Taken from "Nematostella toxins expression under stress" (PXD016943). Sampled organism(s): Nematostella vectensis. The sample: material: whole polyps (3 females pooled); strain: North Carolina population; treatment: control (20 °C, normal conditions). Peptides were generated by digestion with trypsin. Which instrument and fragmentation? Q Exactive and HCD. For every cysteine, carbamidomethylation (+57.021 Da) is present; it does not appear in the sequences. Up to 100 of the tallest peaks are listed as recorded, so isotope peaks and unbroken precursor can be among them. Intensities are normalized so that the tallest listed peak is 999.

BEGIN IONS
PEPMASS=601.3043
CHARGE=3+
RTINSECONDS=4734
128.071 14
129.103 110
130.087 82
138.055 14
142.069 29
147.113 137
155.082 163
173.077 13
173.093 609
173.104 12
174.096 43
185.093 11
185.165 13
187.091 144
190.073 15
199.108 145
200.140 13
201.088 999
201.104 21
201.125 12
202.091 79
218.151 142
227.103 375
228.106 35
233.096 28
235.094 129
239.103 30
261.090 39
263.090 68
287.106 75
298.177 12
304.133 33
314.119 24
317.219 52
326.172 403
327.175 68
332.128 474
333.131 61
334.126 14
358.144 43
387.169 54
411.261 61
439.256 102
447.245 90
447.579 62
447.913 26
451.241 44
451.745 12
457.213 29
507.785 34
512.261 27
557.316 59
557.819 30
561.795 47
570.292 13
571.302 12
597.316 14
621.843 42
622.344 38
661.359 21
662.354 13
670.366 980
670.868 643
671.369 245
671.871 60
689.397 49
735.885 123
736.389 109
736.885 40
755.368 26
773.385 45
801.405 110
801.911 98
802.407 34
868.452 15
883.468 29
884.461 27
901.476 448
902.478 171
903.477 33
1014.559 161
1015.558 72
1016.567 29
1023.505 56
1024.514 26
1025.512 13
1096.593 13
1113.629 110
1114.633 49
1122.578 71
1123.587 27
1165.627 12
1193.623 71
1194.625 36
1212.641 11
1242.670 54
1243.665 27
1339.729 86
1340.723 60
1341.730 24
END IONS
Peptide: AEMMPEVLPDRSEVAK, probability 0.99
Elemental formula: C76H128N20O26S2
Error: +8.9 ppm
Explained intensity: 86%
Bonds covered: 11 of 15
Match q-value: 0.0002
Precursor neutral mass: 1800.891 Da
Labelled peaks:
y1-H2O	129.103
y1-NH3	130.087
y1	147.113
a2	173.093
a2 13C	174.096
int PE-CO	199.108
y2-H2O	200.140
b2	201.088
y2-NH3	201.125
b2 13C	202.091
y2	218.151
int PE	227.103
int PE 13C	228.106
int EM-CO	233.096
int MM-CO	235.094
int EM	261.090
int MM	263.090
a3	304.133
b3-H2O	314.119
y3	317.219
int PEV	326.172
int PEV 13C	327.175
b3	332.128
b3 13C	333.131
int MPE	358.144
int PEVL	439.256
y8²⁺	451.241
y8²⁺ 13C	451.745
int MPEV	457.213
y9²⁺	507.785
y10²⁺	557.316
y10²⁺ 13C	557.819
y11²⁺	621.843
y11²⁺ 13C	622.344
y12-H2O²⁺	661.359
y12²⁺	670.366
y12²⁺ 13C	670.868
y12²⁺ 13C2	671.369
y12²⁺ 13C3	671.871
y6	689.397
y13²⁺	735.885
y13²⁺ 13C	736.389
y13²⁺ 13C2	736.885
y14²⁺	801.405
y14²⁺ 13C	801.911
y14²⁺ 13C2	802.407
y8-H2O	883.468
y8	901.476
y8 13C	902.478
y8 13C2	903.477
y9	1014.559
y9 13C	1015.558
y9 13C2	1016.567
y10-NH3	1096.593
y10	1113.629
y10 13C	1114.633
y11	1242.670
y11 13C	1243.665
y12	1339.729
y12 13C	1340.723
y12 13C2	1341.730